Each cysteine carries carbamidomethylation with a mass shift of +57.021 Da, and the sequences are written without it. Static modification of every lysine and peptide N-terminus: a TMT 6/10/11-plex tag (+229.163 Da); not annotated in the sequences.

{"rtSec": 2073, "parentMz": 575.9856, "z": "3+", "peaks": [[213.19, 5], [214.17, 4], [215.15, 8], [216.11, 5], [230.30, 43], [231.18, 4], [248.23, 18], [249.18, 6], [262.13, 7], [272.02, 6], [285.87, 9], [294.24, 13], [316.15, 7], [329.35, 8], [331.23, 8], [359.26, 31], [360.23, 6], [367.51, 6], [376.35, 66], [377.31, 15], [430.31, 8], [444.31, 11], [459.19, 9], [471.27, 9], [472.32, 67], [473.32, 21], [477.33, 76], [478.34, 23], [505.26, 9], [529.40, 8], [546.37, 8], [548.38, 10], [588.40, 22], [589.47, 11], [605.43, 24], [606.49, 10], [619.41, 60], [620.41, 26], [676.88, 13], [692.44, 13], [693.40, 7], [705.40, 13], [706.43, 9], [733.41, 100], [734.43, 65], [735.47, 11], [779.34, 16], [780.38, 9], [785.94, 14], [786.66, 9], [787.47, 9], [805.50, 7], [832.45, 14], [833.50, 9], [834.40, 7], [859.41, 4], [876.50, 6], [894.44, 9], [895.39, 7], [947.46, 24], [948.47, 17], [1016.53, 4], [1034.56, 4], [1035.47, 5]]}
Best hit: EIFNVDSSQTK
Confidence in the match: 99%
PTMs: only the fixed ones | Formula: C70[13C]8H126N16[15N]2O25 | Matched intensity: 66% | Bond coverage: 10 of 10 | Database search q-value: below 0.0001 | Protein match: Unconventional myosin-VIIb (Myo7b, Q99MZ6) | Species: Mus musculus | Neutral mass: 1724.935 Da | Residues whose order the peaks leave open: none
Fragment ions: 331.23 is a1 | 359.26 is b1 | 360.23 is b1 iso1 | 376.35 is y1 | 377.31 is y1 iso1 | 444.31 is a2 | 472.32 is b2 | 473.32 is b2 iso1 | 477.33 is y2 | 478.34 is y2 iso1 | 588.40 is y3-NH3 | 589.47 is y3-NH3 iso1 | 605.43 is y3 | 606.49 is y3 iso1 | 619.41 is b3 | 620.41 is b3 iso1 | 692.44 is y4 | 693.40 is y4 iso1 | 705.40 is a4 | 733.41 is b4 | 779.34 is y5 | 780.38 is y5 iso1 | 832.45 is b5 | 833.50 is b5 iso1 | 876.50 is y6-H2O | 894.44 is y6 | 947.46 is b6 | 948.47 is b6 iso1 | 1016.53 is b7-H2O | 1034.56 is b7

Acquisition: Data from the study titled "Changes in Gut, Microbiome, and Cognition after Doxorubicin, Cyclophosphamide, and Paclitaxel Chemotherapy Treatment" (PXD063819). Derived from Mus musculus. The digesting enzyme was trypsin. Instrument: Orbitrap Eclipse. Fragment tolerance: 0.5 m/z.